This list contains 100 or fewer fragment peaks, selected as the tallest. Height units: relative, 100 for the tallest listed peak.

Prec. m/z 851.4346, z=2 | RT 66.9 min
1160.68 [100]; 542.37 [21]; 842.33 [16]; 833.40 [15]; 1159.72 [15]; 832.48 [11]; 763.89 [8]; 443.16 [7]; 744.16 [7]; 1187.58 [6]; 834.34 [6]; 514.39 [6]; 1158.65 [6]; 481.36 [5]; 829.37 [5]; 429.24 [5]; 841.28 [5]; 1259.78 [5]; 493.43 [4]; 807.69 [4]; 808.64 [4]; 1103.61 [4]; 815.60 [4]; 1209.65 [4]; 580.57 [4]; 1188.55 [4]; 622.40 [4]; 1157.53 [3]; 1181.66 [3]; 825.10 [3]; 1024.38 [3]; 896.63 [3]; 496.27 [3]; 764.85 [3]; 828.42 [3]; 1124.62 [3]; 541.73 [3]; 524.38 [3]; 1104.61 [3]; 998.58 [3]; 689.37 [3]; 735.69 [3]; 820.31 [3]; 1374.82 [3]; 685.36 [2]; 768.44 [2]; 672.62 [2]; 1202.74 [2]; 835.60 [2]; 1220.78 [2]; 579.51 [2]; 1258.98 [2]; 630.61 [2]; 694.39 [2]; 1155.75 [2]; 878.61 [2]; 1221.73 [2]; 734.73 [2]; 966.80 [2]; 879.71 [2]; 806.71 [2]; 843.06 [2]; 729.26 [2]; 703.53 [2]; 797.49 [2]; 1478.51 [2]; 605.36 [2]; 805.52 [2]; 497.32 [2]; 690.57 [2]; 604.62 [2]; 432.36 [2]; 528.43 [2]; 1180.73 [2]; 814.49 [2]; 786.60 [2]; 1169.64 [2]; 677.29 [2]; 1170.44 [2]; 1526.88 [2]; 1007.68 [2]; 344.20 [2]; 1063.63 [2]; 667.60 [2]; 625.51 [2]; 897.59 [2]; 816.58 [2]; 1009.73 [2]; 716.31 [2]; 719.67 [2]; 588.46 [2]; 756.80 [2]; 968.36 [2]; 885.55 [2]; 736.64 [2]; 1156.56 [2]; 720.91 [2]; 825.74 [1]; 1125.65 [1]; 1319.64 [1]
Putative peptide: VDIDVPDVNIEGPDAK(+6)
Match probability: 0.99
Modified residues: a heavy SILAC label on K16; Molecular formula: C67[13C]6H118N18O28; Mass error: -1.0 ppm; Share of listed intensity explained: 43%; Backbone bonds with an ion: 5 of 15; Taxon: Mus musculus; Neutral mass: 1700.855 Da; Stretches of unproven order: V1-I3, P6-I10, G12-K16
Assigned peaks:
mz,ion
443.16,b4
493.43,y5
514.39,a5
524.38,b5-H2O
542.37,b5
622.40,y6
832.48,y8-NH3
842.33,precursor-H2O(2+)
1160.68,y11
1181.66,a11
1209.65,b11
1259.78,y12
1374.82,y13

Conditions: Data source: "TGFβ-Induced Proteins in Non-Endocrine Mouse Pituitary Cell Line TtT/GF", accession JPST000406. The analysed material came from Mus musculus. The study asks which proteins are induced by TGFβ in the mouse pituitary cell line TtT/GF, which has folliculostellate and pericyte-like properties. SILAC was used: vehicle-treated cells in light medium were mixed with heavy-labelled cells treated with TGFβ or with the TGFβ receptor I inhibitor SB431542, in three experiments, with fractionated samples measured twice. The sample: strain: TtT/GF; material: cultured cells; silac mix: vehicle (light) and SB431542 TGFβ receptor I inhibitor (heavy); fraction: fraction 10. The peptides result from digestion with trypsin. Acquisition instrument: LTQ Orbitrap. Fragments were measured at unit resolution, so match them within 0.5 m/z.